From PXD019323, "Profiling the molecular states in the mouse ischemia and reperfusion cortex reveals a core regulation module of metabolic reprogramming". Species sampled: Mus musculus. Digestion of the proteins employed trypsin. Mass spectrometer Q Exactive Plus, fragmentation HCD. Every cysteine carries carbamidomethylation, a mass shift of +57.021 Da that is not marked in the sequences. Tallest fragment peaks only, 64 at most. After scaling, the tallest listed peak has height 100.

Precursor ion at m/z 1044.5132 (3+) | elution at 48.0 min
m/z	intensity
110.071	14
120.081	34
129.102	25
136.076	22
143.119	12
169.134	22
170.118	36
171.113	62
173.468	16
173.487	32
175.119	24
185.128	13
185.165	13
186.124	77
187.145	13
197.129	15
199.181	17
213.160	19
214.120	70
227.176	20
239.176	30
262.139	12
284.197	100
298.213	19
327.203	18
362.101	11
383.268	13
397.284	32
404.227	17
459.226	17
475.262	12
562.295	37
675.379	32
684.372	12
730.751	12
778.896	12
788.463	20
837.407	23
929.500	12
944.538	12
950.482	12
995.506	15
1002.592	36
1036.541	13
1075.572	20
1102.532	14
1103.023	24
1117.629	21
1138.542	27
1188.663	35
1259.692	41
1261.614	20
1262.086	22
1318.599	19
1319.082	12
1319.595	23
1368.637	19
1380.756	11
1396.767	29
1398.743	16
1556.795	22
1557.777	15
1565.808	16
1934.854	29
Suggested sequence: VAILVDDMADTCGTICHAADK(+86.04)LLSAGATR 90%
Mods: hydroxyisobutyrylation on K21; Elemental formula: C130H219N37O46S3; Calculated monoisotopic mass: 3130.5097 Da; Precursor mass error: +2.6 ppm; Matched intensity: 41%; Observed mass: 3130.518 Da; Order not shown by the fragments: V1-A2, D6-A9, D10-I15, G26-T28
Fragment assignments:
110.071: imm. H
143.119: a2
171.113: b2
175.119: y1
284.197: b3
298.213: int(AIL)
362.101: int(DDM)
397.284: b4
404.227: y4
475.262: y5
562.295: y6
675.379: y7
778.896: y14++
788.463: y8
1002.592: y9
1102.532: y20++
1117.629: y10
1188.663: y11
1259.692: y12
1318.599: y24++
1396.767: y13
1556.795: y14